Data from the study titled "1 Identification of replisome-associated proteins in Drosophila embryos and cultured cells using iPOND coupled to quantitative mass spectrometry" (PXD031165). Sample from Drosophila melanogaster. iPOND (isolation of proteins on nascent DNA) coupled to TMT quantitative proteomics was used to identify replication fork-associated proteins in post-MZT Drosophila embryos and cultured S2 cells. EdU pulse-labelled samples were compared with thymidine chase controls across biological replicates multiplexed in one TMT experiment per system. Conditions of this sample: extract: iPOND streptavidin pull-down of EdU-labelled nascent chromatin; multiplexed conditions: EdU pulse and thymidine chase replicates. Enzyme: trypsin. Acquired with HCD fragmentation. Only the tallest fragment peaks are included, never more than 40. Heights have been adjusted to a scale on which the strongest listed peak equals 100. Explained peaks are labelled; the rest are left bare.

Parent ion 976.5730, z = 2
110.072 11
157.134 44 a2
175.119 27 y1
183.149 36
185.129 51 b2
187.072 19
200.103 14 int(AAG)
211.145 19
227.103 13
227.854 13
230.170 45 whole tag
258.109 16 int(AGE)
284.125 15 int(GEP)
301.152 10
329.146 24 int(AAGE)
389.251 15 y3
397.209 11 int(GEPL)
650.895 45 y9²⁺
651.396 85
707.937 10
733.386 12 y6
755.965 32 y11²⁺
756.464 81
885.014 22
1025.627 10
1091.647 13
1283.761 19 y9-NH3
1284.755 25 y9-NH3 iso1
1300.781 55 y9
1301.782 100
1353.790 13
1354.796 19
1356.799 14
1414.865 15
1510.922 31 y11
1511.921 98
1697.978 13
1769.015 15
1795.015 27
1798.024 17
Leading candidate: IAAGEPLPLK(tmt)QSEITR
Assignment confidence: 90%
Mods: a TMT 6/10/11-plex tag on K10; Mass error: +0.5 ppm; Explained intensity: 42%; Cleavages seen: 6 of 15; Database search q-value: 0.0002; Protein: GM14617p (Mccc1, Q9V9T5); Protein positions: 341-356